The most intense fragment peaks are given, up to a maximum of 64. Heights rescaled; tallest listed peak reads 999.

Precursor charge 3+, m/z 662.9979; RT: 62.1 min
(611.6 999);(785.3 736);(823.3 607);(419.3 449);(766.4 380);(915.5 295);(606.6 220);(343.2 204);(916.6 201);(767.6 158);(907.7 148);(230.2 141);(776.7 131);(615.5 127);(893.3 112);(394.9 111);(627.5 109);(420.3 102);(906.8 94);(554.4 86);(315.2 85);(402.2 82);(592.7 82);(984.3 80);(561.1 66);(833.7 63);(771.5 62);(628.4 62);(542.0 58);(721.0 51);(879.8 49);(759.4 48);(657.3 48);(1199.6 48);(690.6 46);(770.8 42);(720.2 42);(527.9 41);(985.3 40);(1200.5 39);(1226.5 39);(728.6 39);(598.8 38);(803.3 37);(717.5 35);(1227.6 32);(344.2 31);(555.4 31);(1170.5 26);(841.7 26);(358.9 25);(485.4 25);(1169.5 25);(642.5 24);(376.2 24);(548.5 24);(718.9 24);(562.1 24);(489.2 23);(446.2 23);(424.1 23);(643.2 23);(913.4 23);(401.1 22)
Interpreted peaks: 315.2 (a1); 343.2 (b1); 402.2 (y3-17); 419.3 (y3); 420.3 (y3 isotope); 548.5 (y4); 554.4 (b3); 555.4 (b3 isotope); 606.6 (b8^2); 611.6 (y9^2); 717.5 (y11^2); 759.4 (y6-17); 766.4 (b5); 767.6 (b5 isotope); 785.3 (b11^2); 823.3 (y13^2); 833.7 (b12^2); 906.8 (b13^2); 913.4 (b6)
First choice: (+229.16)-IPNPDFFEDLEPFR with a sodium ion in place of a proton (+21.982 Da); the site is not settled (confidence 0.90)
Source protein: Calnexin (CANX, P27824)
Residues: 402-415
Observed mass: 1985.972 Da

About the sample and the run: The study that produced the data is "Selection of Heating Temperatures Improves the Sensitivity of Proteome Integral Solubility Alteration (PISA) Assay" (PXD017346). The sample material stems from Homo sapiens. The sample: material: cell line lysate. The protease here was trypsin. Measured on Orbitrap Fusion (CID). Low-resolution MS/MS; allow 0.5 m/z on fragment masses.